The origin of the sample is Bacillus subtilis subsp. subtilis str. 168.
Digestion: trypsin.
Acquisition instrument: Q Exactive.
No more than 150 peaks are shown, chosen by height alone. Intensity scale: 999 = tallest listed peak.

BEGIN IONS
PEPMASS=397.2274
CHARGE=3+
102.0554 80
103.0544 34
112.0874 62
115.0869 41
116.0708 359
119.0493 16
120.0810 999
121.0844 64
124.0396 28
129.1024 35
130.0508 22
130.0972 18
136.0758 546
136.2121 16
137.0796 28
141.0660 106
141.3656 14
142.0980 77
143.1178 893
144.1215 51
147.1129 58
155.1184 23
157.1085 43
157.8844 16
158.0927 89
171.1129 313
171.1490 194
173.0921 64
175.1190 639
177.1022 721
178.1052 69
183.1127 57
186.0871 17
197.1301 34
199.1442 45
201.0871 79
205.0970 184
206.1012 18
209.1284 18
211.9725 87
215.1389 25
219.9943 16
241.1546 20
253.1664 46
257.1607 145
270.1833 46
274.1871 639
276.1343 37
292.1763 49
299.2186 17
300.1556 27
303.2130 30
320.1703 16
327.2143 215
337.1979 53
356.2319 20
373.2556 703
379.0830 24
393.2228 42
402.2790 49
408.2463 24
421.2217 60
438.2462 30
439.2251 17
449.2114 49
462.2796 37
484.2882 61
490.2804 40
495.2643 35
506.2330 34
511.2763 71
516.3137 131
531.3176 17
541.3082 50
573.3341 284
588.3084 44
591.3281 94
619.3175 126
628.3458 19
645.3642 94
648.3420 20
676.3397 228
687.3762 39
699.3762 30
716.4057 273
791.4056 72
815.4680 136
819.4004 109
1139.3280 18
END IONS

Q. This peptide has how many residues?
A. 11 amino acid residues.

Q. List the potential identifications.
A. GFAVVANEVRK, confident

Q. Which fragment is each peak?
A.
immonium E: 102.0554
immonium R-NH3: 112.0874
immonium F: 120.0810
immonium F+i: 121.0844
y1-H2O: 129.1024
y1: 147.1129
a2: 177.1022
a2+i: 178.1052
b2: 205.0970
b2+i: 206.1012
y4-H2O²⁺: 257.1607
internal-AVV: 270.1833
b3: 276.1343
y2: 303.2130
y3: 402.2790
y7²⁺: 408.2463
y9-H2O²⁺: 484.2882
y4: 531.3176
y5-NH3: 628.3458
y5: 645.3642
y6-NH3: 699.3762
y6: 716.4057
y7: 815.4680

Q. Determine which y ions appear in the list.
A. y1, y2, y3, y4, y5, y6 and y7.

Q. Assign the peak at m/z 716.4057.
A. At m/z 716.4057: y6, corresponding to the last 6 residues (ANEVRK), charge 1+.

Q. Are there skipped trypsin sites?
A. Total missed: 1 (after R10).